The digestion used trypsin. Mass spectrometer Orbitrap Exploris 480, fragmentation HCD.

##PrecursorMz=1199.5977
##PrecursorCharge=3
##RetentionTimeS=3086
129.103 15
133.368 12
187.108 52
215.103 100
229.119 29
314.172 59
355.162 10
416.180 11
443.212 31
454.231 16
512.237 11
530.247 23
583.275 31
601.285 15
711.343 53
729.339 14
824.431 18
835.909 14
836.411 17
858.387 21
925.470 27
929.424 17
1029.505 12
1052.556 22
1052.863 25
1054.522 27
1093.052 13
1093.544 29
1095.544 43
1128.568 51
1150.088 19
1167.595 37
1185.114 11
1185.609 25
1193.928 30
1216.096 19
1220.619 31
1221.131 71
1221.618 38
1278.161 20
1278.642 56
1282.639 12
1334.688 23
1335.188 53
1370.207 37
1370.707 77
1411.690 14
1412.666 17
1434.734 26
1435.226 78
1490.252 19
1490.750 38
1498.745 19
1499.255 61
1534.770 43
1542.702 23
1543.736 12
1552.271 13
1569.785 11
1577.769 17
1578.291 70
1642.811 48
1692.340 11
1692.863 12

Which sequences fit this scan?
  DVVESAQEALDAALKESGLKMEDIETIGTTGYGR	0.99

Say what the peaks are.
{"215.103": "b2+", "1435.226": "b27-NH3++", "1370.707": "y26++ 13C", "1499.255": "y28++ 13C", "314.172": "b3+", "711.343": "y7+", "1335.188": "y25++ 13C", "187.108": "a2+", "1490.750": "y28-NH3++ 13C", "1370.207": "y26++", "1167.595": "y11+", "443.212": "b4+", "1220.619": "y23++", "583.275": "b6-H2O+", "1193.928": "prec-NH3+++", "229.119": "VE internal", "1093.544": "b21++", "925.470": "y9+", "1054.522": "y10+", "1434.734": "y27++", "1185.609": "y22++ 13C", "530.247": "b5+", "1334.688": "y25++", "1542.702": "y14+", "858.387": "b8+", "1278.161": "y24++", "1490.252": "y28-NH3++", "1498.745": "y28++", "824.431": "y8+", "929.424": "b9+", "836.411": "y15++ 13C", "1412.666": "b14+", "1577.769": "y30++", "454.231": "y9-H2O++", "601.285": "b6+", "1411.690": "y13+", "835.909": "y15++", "729.339": "b7+", "1093.052": "y20++", "1282.639": "y12+", "512.237": "b5-H2O+", "416.180": "ESAQ internal", "1185.114": "y22++"}

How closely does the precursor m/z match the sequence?
Theoretical m/z = 1199.5927, thus error = +4.1 ppm.

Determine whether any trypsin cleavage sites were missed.
2 (after K15 and K20).